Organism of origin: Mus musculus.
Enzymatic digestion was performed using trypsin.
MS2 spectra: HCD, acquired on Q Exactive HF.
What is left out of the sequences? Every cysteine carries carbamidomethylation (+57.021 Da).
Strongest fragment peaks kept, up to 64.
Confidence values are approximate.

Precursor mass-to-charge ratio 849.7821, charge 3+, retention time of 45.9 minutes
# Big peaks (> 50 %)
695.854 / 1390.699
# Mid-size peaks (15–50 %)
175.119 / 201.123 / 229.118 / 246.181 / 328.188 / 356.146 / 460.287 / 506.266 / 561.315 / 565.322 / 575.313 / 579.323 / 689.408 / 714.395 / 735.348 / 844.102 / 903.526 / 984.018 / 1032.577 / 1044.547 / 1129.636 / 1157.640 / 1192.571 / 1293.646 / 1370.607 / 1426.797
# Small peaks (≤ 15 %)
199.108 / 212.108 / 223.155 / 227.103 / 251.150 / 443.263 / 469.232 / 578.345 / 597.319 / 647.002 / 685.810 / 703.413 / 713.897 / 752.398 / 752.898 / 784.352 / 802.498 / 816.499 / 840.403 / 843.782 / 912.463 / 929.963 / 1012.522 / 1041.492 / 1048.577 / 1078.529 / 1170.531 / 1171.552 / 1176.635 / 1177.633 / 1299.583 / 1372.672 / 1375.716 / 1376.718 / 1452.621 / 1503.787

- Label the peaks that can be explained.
  1390.70 y12
695.85 y12^2+
1157.64 b10
689.41 b6
579.32 b10^2+
561.32 b5
903.53 y8
1044.55 b9
460.29 y4
844.10 prec-NH3^3+
1129.64 a10
201.12 internal-SL
1032.58 y9
575.31 y5
175.12 y1
1293.65 y11
356.15 internal-PEE
227.10 internal-PE
843.78 prec-H2O^3+
703.41 y6
1372.67 y12-H2O
752.90 y13^2+ isotope
816.50 y7
929.96 y16^2+
752.40 y13^2+
469.23 internal-PEEL
1503.79 y13
199.11 internal-PT
443.26 y4-NH3

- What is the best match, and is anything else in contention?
  RYAGLKPEELPTCESLKDTIAR
Chance of being right: 0.99

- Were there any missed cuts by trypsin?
  Yes; the enzyme missed 2, after R1 and K17.

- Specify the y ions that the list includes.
  y1, y4, y5, y6, y7, y8, y9, y11, y12, y13 and y16.